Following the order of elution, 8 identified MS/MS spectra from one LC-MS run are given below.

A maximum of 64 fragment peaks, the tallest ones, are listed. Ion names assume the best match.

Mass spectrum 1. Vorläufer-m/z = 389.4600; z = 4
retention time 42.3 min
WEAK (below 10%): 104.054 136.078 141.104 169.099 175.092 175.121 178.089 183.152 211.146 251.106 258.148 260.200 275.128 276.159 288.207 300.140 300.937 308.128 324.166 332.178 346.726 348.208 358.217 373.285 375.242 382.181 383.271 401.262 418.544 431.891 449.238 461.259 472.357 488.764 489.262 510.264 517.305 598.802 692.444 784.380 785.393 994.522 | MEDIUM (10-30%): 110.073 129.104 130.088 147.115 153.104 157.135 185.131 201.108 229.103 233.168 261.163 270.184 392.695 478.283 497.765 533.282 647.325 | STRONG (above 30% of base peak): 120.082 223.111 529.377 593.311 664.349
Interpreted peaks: 147.12 y1 +K; 276.16 y2 +E; 510.26 y4 +SF; 647.33 y5 +H; 324.17 y5 2+; 784.38 y6 +H; 392.70 y6 2+; 449.24 y7 2+ +I; 994.52 y8 +P; 497.77 y8 2+; 332.18 y8 3+; 533.28 y9 2+ +A; 598.80 y10 2+ +M; 431.89 y11 3+ +P; 261.16 b2 +IF; 358.22 b3 +P; 489.26 b4 +M; 129.10 y1-H2O; 130.09 y1-NH3; 258.15 y2-H2O; 488.76 y8-H2O 2+; 233.17 a2; 300.14 int(PMA); 348.21 int(PIH); 104.05 imm. M; 110.07 imm. H; 120.08 imm. F
ID: IFPMAPIHHSFEK picked at isotope +1 - firm, 99%

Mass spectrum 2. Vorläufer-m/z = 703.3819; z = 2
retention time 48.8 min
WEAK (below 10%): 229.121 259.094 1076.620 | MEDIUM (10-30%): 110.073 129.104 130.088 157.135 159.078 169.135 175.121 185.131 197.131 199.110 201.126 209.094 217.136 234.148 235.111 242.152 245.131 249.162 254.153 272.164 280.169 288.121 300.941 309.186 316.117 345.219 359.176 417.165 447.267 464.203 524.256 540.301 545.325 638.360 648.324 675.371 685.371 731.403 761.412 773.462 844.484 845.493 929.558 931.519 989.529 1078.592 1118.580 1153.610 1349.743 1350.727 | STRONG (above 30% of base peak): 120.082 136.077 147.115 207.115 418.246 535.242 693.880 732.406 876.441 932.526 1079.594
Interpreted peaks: 175.12 y1 +R; 545.33 y4 +QNK; 731.40 y5 +W; 844.48 y6 +L; 931.52 y7 +S; 1078.59 y8 +F; 209.09 b2-H2O; 199.11 a2; 120.08 imm. F; 732.41 y5 isotope; 845.49 y6 isotope; 932.53 y7 isotope; 1079.59 y8 isotope
ID: EPVFSLWQNKR picked at isotope +2 - good, 85%; something else - speculative, 15%

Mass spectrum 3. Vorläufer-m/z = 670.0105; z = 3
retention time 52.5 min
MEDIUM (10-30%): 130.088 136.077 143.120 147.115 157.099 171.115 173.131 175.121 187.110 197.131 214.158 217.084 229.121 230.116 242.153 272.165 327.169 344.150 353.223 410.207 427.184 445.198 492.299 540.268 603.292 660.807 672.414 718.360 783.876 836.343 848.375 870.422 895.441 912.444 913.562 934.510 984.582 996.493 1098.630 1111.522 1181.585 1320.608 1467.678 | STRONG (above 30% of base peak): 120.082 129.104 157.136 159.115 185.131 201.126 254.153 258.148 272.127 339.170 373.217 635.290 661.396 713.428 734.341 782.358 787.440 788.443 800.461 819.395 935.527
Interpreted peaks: 147.12 y1 +K; 373.22 y3 +PE; 187.11 y3 2+; 870.42 y7; 603.29 y10 2+ +TSF; 1320.61 y11 +D; 660.81 y11 2+; 1467.68 y12 +F; 734.34 y12 2+; 783.88 y13 2+ +V; 819.40 y14 2+ +A; 912.44 y16 2+ +SV; 185.13 b2 +AL; 272.17 b3 +S; 129.10 y1-H2O; 130.09 y1-NH3; 258.15 y2-H2O; 254.15 b3-H2O; 353.22 b4-H2O; 157.14 a2; 120.08 imm. F
ID: ALSVAVFDTSFHQTMPEK - firm, 99%

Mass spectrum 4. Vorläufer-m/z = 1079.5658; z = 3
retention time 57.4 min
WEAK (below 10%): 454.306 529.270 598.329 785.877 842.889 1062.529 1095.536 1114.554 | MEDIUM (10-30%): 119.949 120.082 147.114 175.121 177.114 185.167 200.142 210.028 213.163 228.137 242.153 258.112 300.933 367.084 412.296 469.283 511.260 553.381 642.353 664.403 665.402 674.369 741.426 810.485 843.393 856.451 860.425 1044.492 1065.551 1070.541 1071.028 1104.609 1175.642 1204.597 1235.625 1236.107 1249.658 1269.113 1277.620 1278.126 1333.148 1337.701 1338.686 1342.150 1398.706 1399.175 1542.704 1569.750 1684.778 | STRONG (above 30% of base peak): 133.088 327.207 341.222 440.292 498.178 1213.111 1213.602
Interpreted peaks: 147.11 y1 +K; 674.37 y6; 860.43 y8 +AD; 1569.75 y14; 1684.78 y15 +N(deam); 842.89 y15 2+; 1070.54 y20 2+; 1213.11 y23 2+ +PTS; 1277.62 y24 2+ +E; 213.16 b2 +VI; 327.21 b3 +N; 440.29 b4 +L; 553.38 b5 +L; 810.49 b7 +QE; 843.39 y8-NH3; 1204.60 y23-NH3 2+; 1269.11 y24-NH3 2+; 1333.15 y25-NH3 2+; 664.40 b6-NH3; 185.17 a2; 412.30 a4; 341.22 int(INL); 454.31 int(INLL); 469.28 int(NLLQ); 529.27 int(PTSGSV); 120.08 imm. F; 665.40 b6-NH3 isotope; 1278.13 y24 2+ isotope
ID: VINLLQEPTSGSVIVN(deam)GETFFQADNGNNKK picked at isotope +2 - good, 90%

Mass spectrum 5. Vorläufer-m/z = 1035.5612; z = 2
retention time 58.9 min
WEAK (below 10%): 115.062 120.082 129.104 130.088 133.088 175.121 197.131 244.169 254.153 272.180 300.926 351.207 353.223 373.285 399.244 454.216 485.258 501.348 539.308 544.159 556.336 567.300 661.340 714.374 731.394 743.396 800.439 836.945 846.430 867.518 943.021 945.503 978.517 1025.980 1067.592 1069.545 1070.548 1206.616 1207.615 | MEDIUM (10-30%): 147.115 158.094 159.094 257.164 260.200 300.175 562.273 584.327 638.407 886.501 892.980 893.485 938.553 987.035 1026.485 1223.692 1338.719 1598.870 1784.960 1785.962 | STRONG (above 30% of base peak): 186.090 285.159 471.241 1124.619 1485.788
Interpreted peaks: 147.12 y1 +K; 260.20 y2 +L; 373.29 y3 +I; 501.35 y4 +Q; 638.41 y5 +H; 867.52 y7 +TQ; 938.55 y8 +A; 1067.59 y9 +E; 1124.62 y10 +G; 1223.69 y11 +V; 1338.72 y12 +D; 1485.79 y13 +F; 743.40 y13 2+; 1598.87 y14 +L; 1784.96 y15 +W; 892.98 y15 2+; 186.09 b2 +NA; 285.16 b3 +V; 471.24 b4 +W; 584.33 b5 +L; 731.39 b6 +F; 846.43 b7 +D; 945.50 b8 +V; 129.10 y1-H2O; 130.09 y1-NH3; 454.22 b4-NH3; 567.30 b5-NH3; 714.37 b6-NH3; 158.09 a2; 257.16 a3; 272.18 int(WL-CO); 300.18 int(WL); 399.24 int(VWL); 562.27 int(WLFD); 120.08 imm. F; 159.09 imm. W; 893.49 y15 2+ isotope; 1785.96 y15 isotope
ID: NAVWLFDVGEATQHQILK picked at isotope +1 - firm, 99%

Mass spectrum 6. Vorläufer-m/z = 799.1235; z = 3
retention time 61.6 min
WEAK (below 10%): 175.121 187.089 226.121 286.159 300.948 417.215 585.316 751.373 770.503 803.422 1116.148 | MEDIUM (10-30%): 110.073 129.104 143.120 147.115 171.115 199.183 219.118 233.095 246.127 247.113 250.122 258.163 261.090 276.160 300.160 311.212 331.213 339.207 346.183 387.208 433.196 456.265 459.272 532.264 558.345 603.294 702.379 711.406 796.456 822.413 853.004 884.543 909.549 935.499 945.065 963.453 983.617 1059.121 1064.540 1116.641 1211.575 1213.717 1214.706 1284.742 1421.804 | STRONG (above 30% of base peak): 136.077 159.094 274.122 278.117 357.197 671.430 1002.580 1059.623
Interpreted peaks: 175.12 y1 +R; 331.21 y3 +GV; 459.27 y4 +Q; 558.35 y5 +V; 671.43 y6 +I; 770.50 y7 +V; 884.54 y8 +N; 983.62 y9 +V; 1213.72 y11 +TE; 1284.74 y12 +A; 1421.80 y13 +H; 711.41 y13 2+; 796.46 y15 2+ +GI; 853.00 y16 2+ +L; 909.55 y17 2+ +L; 945.07 y18 2+ +A; 1002.58 y19 2+ +D; 1059.12 y20 2+ +L; 1116.15 y21 2+ +N; 278.12 b2 +YN; 261.09 b2-NH3; 250.12 a2; 143.12 int(LG-CO); 171.12 int(LG); 300.16 int(LDA); 110.07 imm. H; 136.08 imm. Y; 1059.62 y20 2+ isotope; 1116.64 y21 2+ isotope
ID: YNLDALLGIHATEVNVIVQGVR picked at isotope +1 - firm, 99%

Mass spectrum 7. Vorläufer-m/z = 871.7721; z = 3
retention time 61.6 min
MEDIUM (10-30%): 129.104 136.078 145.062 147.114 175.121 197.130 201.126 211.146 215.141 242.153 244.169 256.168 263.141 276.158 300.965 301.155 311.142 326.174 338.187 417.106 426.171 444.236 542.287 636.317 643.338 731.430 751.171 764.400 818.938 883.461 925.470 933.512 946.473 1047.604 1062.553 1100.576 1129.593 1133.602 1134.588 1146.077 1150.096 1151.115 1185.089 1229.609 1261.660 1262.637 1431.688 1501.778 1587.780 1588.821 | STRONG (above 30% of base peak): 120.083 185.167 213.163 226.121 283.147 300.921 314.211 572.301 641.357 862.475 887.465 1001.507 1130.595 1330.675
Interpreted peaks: 175.12 y1 +R; 338.19 y2 +Y; 572.30 y4 +PH; 643.34 y5 +A; 887.47 y7 +PF; 444.24 y7 2+; 1001.51 y8 +N; 1100.58 y9 +V; 1229.61 y10 +E; 1330.68 y11 +T; 145.06 b2 +GS; 301.16 b4 +VG; 542.29 y9-NH3 2+; 226.12 b3-H2O; 283.15 b4-H2O; 120.08 imm. F; 136.08 imm. Y
ID: GSVGSSFVATMSGITEVNPFAPHYR picked at isotope +2 - firm, 99%

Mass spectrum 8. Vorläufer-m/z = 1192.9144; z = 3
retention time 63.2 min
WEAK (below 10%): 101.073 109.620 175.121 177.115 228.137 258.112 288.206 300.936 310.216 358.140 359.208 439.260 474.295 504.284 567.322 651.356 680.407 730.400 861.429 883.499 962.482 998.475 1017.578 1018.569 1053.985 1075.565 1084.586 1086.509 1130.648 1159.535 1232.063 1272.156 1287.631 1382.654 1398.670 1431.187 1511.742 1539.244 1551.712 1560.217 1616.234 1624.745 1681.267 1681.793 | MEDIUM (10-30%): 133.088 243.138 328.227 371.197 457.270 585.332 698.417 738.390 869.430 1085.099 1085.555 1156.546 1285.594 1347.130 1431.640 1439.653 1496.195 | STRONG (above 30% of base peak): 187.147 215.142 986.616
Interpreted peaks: 175.12 y1 +R; 288.21 y2 +L; 504.28 y4 +SE; 651.36 y5 +F; 738.39 y6 +S; 869.43 y7 +M; 998.48 y8 +E; 1156.55 y10 +AS; 1285.59 y11 +E; 1398.67 y12 +L; 1511.74 y13 +L; 1053.99 y18 2+; 1232.06 y21 2+ +EQV; 1347.13 y23 2+ +TE; 1382.65 y24 2+ +A; 1439.65 y25 2+ +N; 1496.20 y26 2+ +I; 1560.22 y27 2+ +Q; 1624.75 y28 2+ +E; 215.14 b2 +TL; 328.23 b3 +L; 457.27 b4 +E; 585.33 b5 +Q; 698.42 b6 +I; 883.50 b8 +NA; 1551.71 y27-NH3 2+; 1616.23 y28-NH3 2+; 310.22 b3-H2O; 439.26 b4-H2O; 567.32 b5-H2O; 680.41 b6-H2O; 187.15 a2; 228.14 int(IN); 243.14 int(LE); 258.11 int(EQ); 371.20 int(LEQ); 101.07 imm. Q
ID: TLLEQINATEEQVNHNDDLLEASEMSFSELR picked at isotope +1 - firm, 99%

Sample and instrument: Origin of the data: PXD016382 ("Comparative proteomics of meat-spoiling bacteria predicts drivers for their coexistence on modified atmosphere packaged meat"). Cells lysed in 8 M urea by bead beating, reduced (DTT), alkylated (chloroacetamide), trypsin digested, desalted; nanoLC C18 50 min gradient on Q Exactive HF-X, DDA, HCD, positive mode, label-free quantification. Experimental condition: material: bacterial cells; medium: meat simulation medium; time: exponential growth phase. The protease here was trypsin. The instrument was Q Exactive HF-X, and the fragmentation method was HCD.